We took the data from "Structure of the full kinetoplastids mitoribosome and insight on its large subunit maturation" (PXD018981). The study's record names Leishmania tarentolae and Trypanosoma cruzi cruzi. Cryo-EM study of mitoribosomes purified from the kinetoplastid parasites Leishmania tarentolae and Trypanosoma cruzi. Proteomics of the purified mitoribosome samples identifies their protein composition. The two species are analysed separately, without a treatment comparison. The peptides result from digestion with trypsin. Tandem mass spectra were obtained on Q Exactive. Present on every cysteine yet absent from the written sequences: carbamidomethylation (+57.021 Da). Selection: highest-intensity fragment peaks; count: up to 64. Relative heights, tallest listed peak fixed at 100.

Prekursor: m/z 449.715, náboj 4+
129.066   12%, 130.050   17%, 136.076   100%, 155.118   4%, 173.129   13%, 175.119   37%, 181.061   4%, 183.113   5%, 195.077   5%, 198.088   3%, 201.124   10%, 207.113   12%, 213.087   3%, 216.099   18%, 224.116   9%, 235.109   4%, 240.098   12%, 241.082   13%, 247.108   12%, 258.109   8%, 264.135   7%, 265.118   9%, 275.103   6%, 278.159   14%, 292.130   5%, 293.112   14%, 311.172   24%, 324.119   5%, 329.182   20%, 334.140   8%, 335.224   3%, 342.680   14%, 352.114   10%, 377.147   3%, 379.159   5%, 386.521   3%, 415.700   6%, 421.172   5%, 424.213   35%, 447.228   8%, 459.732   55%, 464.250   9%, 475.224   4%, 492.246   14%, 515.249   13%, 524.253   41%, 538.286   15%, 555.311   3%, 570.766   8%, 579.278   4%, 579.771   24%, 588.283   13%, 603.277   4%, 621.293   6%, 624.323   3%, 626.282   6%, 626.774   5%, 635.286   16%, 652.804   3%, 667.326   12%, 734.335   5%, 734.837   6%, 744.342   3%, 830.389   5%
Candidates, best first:
1. LSQYEQEAYESHRR | 0.99
Modified residues: none | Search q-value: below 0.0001 | Organism: Leishmania tarentolae | Precursor neutral mass: 1794.831 Da
Assignments: 136.076 [imm. Y], 173.129 [a2], 175.119 [y1], 183.113 [b2-H2O], 198.088 [internal SQ-H2O], 201.124 [b2], 207.113 [internal AY-CO], 216.099 [internal SQ], 235.109 [internal AY], 240.098 [internal EQ-H2O], 258.109 [internal EQ], 264.135 [internal QY-CO], 265.118 [internal YE-CO], 275.103 [internal YE-H2O], 278.159 [y4 2+], 292.130 [internal QY], 293.112 [internal YE], 311.172 [b3-H2O], 329.182 [b3], 342.680 [y5 2+], 379.159 [internal SQY], 415.700 [y6-NH3 2+], 421.172 [internal QYE], 424.213 [y6 2+], 459.732 [y7 2+], 464.250 [a4], 475.224 [b4-NH3], 492.246 [b4], 515.249 [y8-H2O 2+], 524.253 [y8 2+], 538.286 [y4-NH3], 555.311 [y4], 579.278 [y9-H2O 2+], 579.771 [y9-NH3 2+], 588.283 [y9 2+], 603.277 [b5-H2O], 621.293 [b5], 652.804 [y10 2+], 667.326 [y5-NH3], 734.335 [y11 2+], 734.837 [y11 2+ 13C], 830.389 [y6-NH3]